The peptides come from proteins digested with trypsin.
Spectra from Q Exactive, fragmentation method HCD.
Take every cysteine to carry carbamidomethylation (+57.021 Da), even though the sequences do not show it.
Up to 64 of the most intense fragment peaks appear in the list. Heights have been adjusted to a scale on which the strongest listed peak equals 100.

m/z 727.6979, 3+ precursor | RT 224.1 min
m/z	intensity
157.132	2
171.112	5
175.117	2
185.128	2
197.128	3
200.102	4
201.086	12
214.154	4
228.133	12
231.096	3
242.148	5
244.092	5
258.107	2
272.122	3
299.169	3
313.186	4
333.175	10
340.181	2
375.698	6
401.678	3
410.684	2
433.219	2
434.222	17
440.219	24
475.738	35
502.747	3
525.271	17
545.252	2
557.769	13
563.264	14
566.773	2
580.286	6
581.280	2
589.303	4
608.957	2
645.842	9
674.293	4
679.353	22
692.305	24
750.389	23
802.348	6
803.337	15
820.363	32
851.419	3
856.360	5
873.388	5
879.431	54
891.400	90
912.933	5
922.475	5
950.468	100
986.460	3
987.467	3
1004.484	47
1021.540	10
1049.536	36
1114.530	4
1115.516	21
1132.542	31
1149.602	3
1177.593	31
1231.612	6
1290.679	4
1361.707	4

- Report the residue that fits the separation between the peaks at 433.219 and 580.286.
  Measured gap 147.067 versus residue mass 147.068: a match to phenylalanine (F).

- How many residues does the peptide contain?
  Residue count: 19.

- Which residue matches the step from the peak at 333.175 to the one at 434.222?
  The spacing comes out at 101.047. That corresponds to threonine (T), residue mass 101.048.

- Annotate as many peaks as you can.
  333.175 [y3 +GEK], 434.222 [y4 +T], 563.264 [y5 +E], 692.305 [y6 +E], 820.363 [y7 +Q], 410.684 [y7^2], 891.400 [y8 +A], 1004.484 [y9 +L], 502.747 [y9^2], 1132.542 [y10 +Q], 566.773 [y10^2], 1231.612 [y11 +V], 433.219 [b3 +RFE], 580.286 [b4 +F], 679.353 [b5 +V], 340.181 [b5^2], 750.389 [b6 +A], 375.698 [b6^2], 879.431 [b7 +E], 440.219 [b7^2], 950.468 [b8 +A], 475.738 [b8^2], 1049.536 [b9 +V], 525.271 [b9^2], 1177.593 [b10 +Q], 589.303 [b10^2], 1290.679 [b11 +L], 645.842 [b11^2], 1361.707 [b12 +A], 545.252 [y5-H2O], 674.293 [y6-H2O], 802.348 [y7-H2O], 803.337 [y7-NH3], 401.678 [y7-H2O^2], 873.388 [y8-H2O], 987.467 [y9-NH3], 1114.530 [y10-H2O], 1115.516 [y10-NH3], 557.769 [y10-H2O^2], 922.475 [a8], 1021.540 [a9], 1149.602 [a10], 157.132 [LA-CO internal], 171.112 [VA internal], 185.128 [LA internal], 200.102 [AQ internal], 201.086 [AE internal], 214.154 [QL-CO internal], 228.133 [VQ internal], 231.096 [ET internal], 242.148 [QL internal], 258.107 [QE internal], 272.122 [AEA internal], 299.169 [AVQ internal], 313.186 [QLA internal]

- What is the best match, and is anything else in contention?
    RFEFVAEAVQLAQEETGEK [near certain, 99%]

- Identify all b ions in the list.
  b3, b4, b5, b6, b7, b8, b9, b10, b11 and b12.

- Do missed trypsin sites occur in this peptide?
  1, after R1.